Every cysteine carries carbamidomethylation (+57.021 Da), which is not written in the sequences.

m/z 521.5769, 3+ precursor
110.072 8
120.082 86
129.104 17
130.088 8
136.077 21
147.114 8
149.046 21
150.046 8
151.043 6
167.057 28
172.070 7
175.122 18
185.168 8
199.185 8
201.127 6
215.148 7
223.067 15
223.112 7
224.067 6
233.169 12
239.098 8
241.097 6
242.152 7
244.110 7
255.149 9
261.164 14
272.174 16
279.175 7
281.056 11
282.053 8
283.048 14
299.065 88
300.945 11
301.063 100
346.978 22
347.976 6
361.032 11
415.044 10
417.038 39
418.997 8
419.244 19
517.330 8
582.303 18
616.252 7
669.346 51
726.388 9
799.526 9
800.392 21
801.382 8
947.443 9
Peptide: GNESDLFMSYFPR (very strong)
Elemental formula: C70H99N17O22S | Theoretical neutral mass: 1561.6871 Da | Source protein: Macrophage-capping protein (CAPG, P40121) | Observed mass: 1561.709 Da | Cleavage: one end was not made by the enzyme
What each peak is: 120.082 = immonium F, 136.077 = immonium Y, 172.070 = b_2, 175.122 = y_1, 255.149 = y_2-NH3, 272.174 = y_2, 419.244 = y_3, 582.303 = y_4, 616.252 = b_6, 669.346 = y_5, 800.392 = y_6, 947.443 = y_7

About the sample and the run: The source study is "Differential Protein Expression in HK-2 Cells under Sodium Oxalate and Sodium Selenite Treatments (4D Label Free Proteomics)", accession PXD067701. The specimen is from Homo sapiens. The sample: strain: HK-2; material: cells. Digestion: trypsin. Precursors were fragmented using HCD; instrument: Q Exactive.